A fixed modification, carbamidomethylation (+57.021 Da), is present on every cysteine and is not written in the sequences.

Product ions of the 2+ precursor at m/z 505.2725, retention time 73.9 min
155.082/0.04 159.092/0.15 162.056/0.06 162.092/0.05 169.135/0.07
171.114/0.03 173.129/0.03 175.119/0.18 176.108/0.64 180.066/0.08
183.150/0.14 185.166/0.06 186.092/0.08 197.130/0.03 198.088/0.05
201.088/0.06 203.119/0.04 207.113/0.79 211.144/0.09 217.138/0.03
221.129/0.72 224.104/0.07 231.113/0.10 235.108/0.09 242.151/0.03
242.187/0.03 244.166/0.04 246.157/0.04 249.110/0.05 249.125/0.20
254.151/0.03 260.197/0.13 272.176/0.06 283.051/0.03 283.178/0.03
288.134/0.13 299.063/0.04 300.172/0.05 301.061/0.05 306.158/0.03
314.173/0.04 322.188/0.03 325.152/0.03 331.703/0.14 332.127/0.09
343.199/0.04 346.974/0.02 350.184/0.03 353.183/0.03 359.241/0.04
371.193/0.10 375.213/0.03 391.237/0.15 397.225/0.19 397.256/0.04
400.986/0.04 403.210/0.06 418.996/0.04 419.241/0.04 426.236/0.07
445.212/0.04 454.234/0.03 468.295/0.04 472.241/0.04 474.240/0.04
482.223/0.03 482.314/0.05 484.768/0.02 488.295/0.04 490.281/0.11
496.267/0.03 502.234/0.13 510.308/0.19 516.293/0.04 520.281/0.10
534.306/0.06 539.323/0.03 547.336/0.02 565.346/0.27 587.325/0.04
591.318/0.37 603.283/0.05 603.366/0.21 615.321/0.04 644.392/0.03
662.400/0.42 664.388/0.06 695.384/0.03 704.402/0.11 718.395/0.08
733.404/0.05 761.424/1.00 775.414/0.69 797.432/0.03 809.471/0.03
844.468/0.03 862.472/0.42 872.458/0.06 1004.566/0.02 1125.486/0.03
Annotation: 260.20 y2, 391.24 y3, 520.28 y4, 591.32 y5, 704.40 y6, 761.42 y7, 862.47 y8, 249.13 b2, 242.19 y2-H2O, 844.47 y8-H2O, 231.11 b2-H2O, 288.13 b3-H2O, 221.13 a2, 496.27 parent-H2O++, 242.15 GLA internal, 314.17 LAE internal, 332.13 AEM internal, 343.20 TGLA internal, 371.19 GLAE internal, 445.21 LAEM internal
Best hit: FTGLAEMIK (near certain)
Error: -0.9 ppm
Intensity explained: 35%
Bonds covered: 7 of 8
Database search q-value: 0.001
Organism: Chlamydomonas reinhardtii
Order not shown by the fragments: I8-K9

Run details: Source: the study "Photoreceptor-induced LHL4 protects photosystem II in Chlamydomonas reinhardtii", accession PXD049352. Sample species: Chlamydomonas reinhardtii. The protein sample was treated with trypsin for digestion. Note that the instrument was Orbitrap Exploris 480.